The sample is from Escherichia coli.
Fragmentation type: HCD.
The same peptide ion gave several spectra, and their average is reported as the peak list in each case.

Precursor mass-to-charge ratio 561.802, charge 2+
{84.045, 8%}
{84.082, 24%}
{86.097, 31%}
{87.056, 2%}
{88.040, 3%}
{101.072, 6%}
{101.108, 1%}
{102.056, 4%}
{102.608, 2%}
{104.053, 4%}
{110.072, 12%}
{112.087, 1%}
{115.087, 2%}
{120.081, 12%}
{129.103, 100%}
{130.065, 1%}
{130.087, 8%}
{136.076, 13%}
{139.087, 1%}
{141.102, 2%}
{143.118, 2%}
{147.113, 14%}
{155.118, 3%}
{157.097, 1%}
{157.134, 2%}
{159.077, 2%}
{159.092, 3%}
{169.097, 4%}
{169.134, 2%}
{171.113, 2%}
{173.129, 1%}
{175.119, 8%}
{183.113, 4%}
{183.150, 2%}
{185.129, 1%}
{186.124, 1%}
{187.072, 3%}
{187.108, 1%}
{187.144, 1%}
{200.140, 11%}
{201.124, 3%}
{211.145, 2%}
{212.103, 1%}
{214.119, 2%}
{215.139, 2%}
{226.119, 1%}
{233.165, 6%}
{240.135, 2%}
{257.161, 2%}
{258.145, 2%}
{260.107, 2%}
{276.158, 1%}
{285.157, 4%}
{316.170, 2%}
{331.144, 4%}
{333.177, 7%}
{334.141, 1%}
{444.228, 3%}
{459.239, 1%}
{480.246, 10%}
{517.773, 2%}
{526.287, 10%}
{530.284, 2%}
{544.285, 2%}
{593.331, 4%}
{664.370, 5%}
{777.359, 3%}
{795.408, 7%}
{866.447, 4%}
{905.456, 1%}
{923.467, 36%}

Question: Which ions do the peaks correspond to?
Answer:
* 147.11 = y1
* 276.16 = y2
* 333.18 = y3
* 480.25 = y4
* 593.33 = y5
* 664.37 = y6
* 795.41 = y7
* 866.45 = y8
* 923.47 = y9
* 526.29 = y10^2
* 200.14 = b2
* 257.16 = b3
* 459.24 = b5
* 129.10 = y1-H2O
* 130.09 = y1-NH3
* 258.15 = y2-H2O
* 905.46 = y9-H2O
* 517.77 = y10-NH3^2
* 183.11 = b2-NH3
* 240.14 = b3-NH3
* 157.13 = AL-CO internal
* 159.08 = GE-CO internal
* 185.13 = AL internal
* 186.12 = KG internal
* 187.07 = GE internal
* 260.11 = GAM internal
* 316.17 = MAL internal
* 331.14 = GAMA internal
* 334.14 = FGE internal
* 84.05 = immonium E-H2O
* 84.08 = immonium K-NH3
* 86.10 = immonium L/I
* 101.11 = immonium K
* 102.06 = immonium E
* 104.05 = immonium M
* 120.08 = immonium F

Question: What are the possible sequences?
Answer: {"AKGAMALFGEK": "99%"}

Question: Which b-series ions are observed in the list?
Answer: b2, b3 and b5.

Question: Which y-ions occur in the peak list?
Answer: y1, y2, y3, y4, y5, y6, y7, y8, y9 and y10.